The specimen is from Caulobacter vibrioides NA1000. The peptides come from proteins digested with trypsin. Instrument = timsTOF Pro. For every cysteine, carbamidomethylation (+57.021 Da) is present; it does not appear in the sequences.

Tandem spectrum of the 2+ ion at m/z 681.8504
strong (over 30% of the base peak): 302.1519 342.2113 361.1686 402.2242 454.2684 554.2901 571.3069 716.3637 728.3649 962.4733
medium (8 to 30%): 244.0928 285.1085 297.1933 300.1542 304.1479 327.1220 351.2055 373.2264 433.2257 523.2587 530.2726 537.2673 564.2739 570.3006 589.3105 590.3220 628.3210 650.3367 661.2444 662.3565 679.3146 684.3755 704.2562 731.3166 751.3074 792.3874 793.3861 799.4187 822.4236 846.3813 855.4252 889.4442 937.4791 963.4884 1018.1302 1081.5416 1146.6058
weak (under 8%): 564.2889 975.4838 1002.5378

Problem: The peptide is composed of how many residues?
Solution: Length: 12 residues.

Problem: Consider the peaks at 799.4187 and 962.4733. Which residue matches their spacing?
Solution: Gap 163.0546: tyrosine (Y), residue mass 163.0633.

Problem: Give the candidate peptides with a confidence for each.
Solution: AMVVYDLPLNEV
Est. probability: 0.99

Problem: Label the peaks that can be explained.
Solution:
302.1519	b(3)
361.1686	y(3)
554.2901	y(5)-17
564.2889	b(5)
571.3069	y(5)
679.3146	b(6)
792.3874	b(7)
799.4187	y(7)
889.4442	b(8)
962.4733	y(8)
1002.5378	b(9)

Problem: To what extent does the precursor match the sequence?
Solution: The computed m/z is 681.8523; the error is therefore -2.8 ppm.

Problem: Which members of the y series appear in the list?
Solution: y3, y5, y7 and y8.

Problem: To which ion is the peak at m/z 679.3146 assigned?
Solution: The annotation at m/z 679.3146 is b(6), which stands for the first 6 residues (AMVVYD), charge 1+.

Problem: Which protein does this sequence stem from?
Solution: Elongation factor 4 (lepA, B8H2Z7), residues 444 to 455.